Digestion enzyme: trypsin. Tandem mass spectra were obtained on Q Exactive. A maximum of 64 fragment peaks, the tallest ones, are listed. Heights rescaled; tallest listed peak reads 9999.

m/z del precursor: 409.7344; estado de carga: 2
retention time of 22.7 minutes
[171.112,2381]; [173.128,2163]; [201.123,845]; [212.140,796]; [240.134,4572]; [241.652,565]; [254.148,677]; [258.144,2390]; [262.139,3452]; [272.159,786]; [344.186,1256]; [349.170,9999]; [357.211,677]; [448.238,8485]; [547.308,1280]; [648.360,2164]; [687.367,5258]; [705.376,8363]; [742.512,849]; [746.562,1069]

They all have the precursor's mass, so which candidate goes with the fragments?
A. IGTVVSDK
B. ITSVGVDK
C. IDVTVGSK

The answer is IGTVVSDK, option A. Matches among the b and y ions: 8 for A, 2 for B and 1 for C.

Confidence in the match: 99%
Ion assignments:
m/z 171.112: b2
m/z 173.128: internal TV-CO
m/z 201.123: internal TV
m/z 240.134: internal GTV-H2O
m/z 254.148: b3-H2O
m/z 258.144: internal GTV
m/z 262.139: y2
m/z 272.159: b3
m/z 344.186: y7-H2O^2
m/z 349.170: y3
m/z 357.211: internal GTVV
m/z 448.238: y4
m/z 547.308: y5
m/z 648.360: y6
m/z 687.367: y7-H2O
m/z 705.376: y7